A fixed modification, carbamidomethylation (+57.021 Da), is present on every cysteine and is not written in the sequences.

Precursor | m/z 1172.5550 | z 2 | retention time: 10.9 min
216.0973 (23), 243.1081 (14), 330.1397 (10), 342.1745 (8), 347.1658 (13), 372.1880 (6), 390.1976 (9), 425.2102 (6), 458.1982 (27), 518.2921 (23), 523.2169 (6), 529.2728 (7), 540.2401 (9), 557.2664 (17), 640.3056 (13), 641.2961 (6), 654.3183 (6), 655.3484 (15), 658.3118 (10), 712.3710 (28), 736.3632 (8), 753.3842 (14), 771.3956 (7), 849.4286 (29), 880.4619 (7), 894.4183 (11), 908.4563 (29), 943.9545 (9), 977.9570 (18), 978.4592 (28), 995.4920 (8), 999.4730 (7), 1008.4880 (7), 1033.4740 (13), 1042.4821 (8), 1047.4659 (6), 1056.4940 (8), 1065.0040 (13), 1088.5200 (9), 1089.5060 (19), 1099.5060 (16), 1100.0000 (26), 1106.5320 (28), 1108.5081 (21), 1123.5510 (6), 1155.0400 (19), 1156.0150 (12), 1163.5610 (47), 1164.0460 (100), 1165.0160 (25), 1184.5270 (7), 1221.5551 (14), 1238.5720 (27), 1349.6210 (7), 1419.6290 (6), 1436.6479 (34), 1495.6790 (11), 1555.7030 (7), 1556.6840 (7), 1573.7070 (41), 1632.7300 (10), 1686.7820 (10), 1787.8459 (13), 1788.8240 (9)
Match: SQNQVTIHSQDQEHGHKENK (99%)
Chemical formula: C95H150N34O36; Theoretical neutral mass: 2343.0952 Da; Precursor error: +0.1 ppm; Matched intensity: 86%; Cleavages seen: 18 of 19; Protein: Semenogelin-2 (SEMG2, Q02383); Location: 326-345; Species: Homo sapiens; Neutral mass: 2343.095 Da; Stretches of unproven order: S1-Q2
Peak identities:
  1164.0460 precursor-NH3^2
  1163.5610 precursor-H2O^2
  1573.7070 y13
  1436.6479 y12
  849.4286 y7
  908.4563 b8
  978.4592 y8
  1106.5320 y9
  712.3710 y6
  1238.5720 b11
  458.1982 b4
  1100.0000 b19^2+i
  216.0973 b2
  518.2921 y4
  1089.5060 y9-NH3
  977.9570 b17^2
  557.2664 b5
  1099.5060 b19^2
  655.3484 y5
  753.3842 b7-H2O
  1221.5551 y10
  243.1081 internal QN
  1065.0040 y18^2
  1033.4740 b18-H2O^2
  640.3056 b6-H2O
  1787.8459 y15
  894.4183 y15^2
  1495.6790 b13
  658.3118 b6
  1632.7300 b14
  1686.7820 y14
  330.1397 b3
  943.9545 y16^2
  1088.5200 y9-H2O
  390.1976 y3
  540.2401 b5-NH3
  1042.4821 b18^2
  1056.4940 y18-NH3^2
  342.1745 internal NQV
  995.4920 b9
  999.4730 y17-NH3^2
  771.3956 b7
  880.4619 a8
  1349.6210 y11
  1556.6840 y13-NH3
  529.2728 a5
  1555.7030 y13-H2O
  641.2961 b6-NH3
  1419.6290 y12-NH3
  372.1880 y3-H2O
  1123.5510 b10

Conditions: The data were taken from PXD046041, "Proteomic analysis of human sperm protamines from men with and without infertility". Biological source: Homo sapiens. Conditions of this sample: material: sperm; extract: acid-extracted protamines, gel bands of protamine 1 and 2. Protein cleavage by trypsin. MS/MS acquired on Orbitrap Fusion Lumos.